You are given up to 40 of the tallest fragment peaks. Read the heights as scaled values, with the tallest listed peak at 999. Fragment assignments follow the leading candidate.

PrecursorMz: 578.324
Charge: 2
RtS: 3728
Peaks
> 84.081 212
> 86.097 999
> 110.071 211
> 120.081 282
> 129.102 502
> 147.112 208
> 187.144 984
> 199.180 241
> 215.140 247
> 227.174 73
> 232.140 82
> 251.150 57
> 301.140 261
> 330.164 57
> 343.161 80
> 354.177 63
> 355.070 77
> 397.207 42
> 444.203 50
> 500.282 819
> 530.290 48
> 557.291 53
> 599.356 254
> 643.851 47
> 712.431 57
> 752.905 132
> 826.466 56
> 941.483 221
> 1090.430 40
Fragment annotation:
84.081: Imm-K-NH3
86.097: Imm-L/I
129.102: y1-H2O+
147.112: y1+
187.144: a2+
215.140: b2+
330.164: b3+
343.161: internal LDN
354.177: internal PAGQ
444.203: b4+
500.282: y5+
557.291: b5+
599.356: y6+
712.431: y7+
826.466: y8+
Peptide: TLDNLVPAGQK
Confidence: near certain
Alternatives: none
Modifications: none
Chemical formula: C50H86N14O17
Calculated mass: 1154.6295 Da
Explained intensity: 72%
Bonds covered: 6 of 10
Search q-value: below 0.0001
Source protein: UDP-glucuronosyltransferase (ugt-61, O16276)
Location: 472-482
Stretches of unproven order: T1-L2, P7-Q10

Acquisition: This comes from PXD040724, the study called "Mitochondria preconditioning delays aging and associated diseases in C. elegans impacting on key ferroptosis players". Biological source: Caenorhabditis elegans. Sample details: material: whole worms; extract: tryptic digest of worm lysate. Enzyme: trypsin. Recorded on Q Exactive.